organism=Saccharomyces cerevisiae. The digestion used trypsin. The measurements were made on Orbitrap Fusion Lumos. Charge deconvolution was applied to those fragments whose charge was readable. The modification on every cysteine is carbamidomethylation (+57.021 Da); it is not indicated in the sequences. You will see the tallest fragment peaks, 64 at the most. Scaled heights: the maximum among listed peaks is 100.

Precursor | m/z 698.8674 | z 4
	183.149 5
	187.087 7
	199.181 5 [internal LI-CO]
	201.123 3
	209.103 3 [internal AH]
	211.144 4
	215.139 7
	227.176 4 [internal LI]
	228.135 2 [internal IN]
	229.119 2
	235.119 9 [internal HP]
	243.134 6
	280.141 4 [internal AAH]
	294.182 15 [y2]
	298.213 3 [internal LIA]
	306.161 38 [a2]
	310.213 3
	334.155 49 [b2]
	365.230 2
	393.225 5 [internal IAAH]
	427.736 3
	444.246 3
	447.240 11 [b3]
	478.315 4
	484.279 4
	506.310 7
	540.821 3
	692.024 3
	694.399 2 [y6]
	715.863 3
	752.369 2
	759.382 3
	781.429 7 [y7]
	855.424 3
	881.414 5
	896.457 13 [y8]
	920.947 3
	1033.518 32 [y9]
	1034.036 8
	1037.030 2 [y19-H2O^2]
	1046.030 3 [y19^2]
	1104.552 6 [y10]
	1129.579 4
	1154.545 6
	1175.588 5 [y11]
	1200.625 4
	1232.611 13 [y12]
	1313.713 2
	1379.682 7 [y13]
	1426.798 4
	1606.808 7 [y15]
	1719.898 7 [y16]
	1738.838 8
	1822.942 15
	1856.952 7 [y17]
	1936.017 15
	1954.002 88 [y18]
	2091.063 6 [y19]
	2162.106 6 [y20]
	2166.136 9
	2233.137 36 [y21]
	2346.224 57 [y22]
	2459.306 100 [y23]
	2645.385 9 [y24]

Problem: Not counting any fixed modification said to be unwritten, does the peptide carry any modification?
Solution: Modifications to report: none.

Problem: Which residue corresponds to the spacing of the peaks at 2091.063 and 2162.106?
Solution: The spacing comes out at 71.043. That corresponds to alanine (A), residue mass 71.037.

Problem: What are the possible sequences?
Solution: FWLIAAHPHINLFGAAHDSGIMVFK
Reliability: 99%

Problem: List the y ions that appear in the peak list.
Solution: y2, y6, y7, y8, y9, y10, y11, y12, y13, y15, y16, y17, y18, y19, y20, y21, y22, y23 and y24.